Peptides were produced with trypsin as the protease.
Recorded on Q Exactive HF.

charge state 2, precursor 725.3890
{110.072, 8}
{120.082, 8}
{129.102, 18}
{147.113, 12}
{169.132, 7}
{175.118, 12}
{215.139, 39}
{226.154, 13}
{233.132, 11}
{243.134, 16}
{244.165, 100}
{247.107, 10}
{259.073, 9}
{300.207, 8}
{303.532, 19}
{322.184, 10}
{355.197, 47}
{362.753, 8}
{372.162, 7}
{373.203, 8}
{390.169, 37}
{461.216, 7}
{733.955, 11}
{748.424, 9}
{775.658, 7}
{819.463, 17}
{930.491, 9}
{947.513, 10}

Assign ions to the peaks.
y1-H2O at 129.10, y1 at 147.11, a2 at 215.14, y2-H2O at 226.15, b2 at 243.13, y2 at 244.17, y3-H2O at 355.20, b3-H2O at 372.16, y3 at 373.20, b3 at 390.17, y6 at 748.42, y7 at 819.46, y8-NH3 at 930.49, y8 at 947.51

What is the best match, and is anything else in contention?
LEM[+15.9949]LQAYLVEPK (very high, 99%)

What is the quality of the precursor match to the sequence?
The error is +3.4 ppm, given a calculated m/z of 725.3865.

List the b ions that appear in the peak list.
b2 and b3.

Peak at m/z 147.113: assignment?
The ion y1 accounts for m/z 147.113: the last residue (K), charge 1+.